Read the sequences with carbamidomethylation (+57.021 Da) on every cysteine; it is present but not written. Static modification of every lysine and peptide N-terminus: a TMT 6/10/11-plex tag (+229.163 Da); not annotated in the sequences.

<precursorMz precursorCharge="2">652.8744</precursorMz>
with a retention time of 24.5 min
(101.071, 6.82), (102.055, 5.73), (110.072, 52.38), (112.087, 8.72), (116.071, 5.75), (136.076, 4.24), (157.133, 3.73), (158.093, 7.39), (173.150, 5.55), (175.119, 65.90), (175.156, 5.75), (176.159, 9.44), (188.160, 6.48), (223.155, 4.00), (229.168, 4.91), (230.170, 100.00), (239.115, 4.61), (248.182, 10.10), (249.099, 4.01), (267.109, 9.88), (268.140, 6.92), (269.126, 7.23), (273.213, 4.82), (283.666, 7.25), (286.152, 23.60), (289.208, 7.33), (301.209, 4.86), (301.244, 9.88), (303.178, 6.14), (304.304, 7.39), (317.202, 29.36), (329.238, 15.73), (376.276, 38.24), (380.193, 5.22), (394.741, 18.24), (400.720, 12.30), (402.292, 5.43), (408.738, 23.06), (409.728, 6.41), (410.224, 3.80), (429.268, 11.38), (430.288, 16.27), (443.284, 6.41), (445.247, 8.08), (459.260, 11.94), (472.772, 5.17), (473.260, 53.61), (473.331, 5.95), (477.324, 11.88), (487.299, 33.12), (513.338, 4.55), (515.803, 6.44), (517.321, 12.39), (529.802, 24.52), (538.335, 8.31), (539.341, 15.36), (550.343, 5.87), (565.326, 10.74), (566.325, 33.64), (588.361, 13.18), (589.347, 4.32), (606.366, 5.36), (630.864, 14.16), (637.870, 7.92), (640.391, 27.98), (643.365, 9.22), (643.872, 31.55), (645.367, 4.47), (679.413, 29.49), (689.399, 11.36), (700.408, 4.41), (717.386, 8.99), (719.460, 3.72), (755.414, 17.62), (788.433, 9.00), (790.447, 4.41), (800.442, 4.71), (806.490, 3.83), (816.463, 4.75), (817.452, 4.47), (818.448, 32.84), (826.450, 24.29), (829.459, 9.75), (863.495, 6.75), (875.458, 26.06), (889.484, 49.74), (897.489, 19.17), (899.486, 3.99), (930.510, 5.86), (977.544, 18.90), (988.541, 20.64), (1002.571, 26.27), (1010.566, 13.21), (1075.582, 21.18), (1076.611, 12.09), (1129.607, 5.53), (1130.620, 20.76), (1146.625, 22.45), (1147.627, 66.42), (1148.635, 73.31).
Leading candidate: SISATEAIQR
Conf.: 99%
Mods: only the fixed ones | Elemental formula: C52[13C]4H98N15[15N]O19 | Calculated monoisotopic mass: 1303.7299 Da | Error: +3.4 ppm | Intensity explained: 38% | Bonds covered: 9 of 9 | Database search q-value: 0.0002 | Neutral mass: 1303.734 Da | Order not fixed by the main ion series: none
Identified fragments:
175.119	y1
303.178	y2
487.299	y4
717.386	y6
788.433	y7
875.458	y8
988.541	y9
317.202	b1
430.288	b2
517.321	b3
588.361	b4
689.399	b5
818.448	b6
889.484	b7
1002.571	b8
1130.620	b9
158.093	y1-NH3
286.152	y2-NH3
800.442	b6-H2O
289.208	a1
402.292	a2
790.447	a6
643.872	precursor-H2O++
101.071	immonium Q
102.055	immonium E
112.087	immonium R-NH3
230.170	cleaved tag
Further peaks fit a co-eluting peptide: VNGSLETK (2+), giving y1 376.276, b2 443.284, y2 477.324, y3 606.366, b6 829.459, b7 930.510, y7 977.544

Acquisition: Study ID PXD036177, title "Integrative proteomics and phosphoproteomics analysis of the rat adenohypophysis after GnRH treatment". The sample derives from Rattus norvegicus. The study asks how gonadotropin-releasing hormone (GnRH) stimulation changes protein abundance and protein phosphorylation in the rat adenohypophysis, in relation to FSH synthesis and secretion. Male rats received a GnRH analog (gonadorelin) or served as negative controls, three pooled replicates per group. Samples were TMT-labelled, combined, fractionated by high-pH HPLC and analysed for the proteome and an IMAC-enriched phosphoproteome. Conditions of this sample: material: adenohypophysis; multiplexed conditions: negative control and GnRH (gonadorelin) treated. The proteins underwent trypsin digestion. The instrument was Q Exactive HF, and the fragmentation method was HCD.